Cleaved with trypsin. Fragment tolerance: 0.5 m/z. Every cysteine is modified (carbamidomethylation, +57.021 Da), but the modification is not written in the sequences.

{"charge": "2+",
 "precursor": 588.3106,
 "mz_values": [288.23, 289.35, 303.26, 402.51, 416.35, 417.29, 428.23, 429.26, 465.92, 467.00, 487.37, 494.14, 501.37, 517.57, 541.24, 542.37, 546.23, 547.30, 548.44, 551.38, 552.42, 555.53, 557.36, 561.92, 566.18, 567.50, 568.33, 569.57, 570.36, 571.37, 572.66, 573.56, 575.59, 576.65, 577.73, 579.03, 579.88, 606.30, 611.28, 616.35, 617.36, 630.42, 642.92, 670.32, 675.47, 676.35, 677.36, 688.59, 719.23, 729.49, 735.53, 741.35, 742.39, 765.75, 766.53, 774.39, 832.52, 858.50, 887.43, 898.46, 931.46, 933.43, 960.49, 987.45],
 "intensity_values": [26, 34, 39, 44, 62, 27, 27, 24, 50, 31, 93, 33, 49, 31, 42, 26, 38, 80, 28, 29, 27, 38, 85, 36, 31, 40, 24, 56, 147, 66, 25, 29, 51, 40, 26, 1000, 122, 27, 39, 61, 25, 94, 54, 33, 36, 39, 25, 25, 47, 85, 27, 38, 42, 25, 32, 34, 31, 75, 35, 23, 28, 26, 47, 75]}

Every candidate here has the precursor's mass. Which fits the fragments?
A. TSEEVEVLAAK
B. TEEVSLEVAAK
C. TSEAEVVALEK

A (TSEEVEVLAAK).

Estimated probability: 0.99
Identified fragments: y3 (289.35), y5 (501.37), b5 (546.23), precursor-18^2 (579.03), y6 (630.42), y7 (729.49), b7 (774.39), y8 (858.50), b8 (887.43)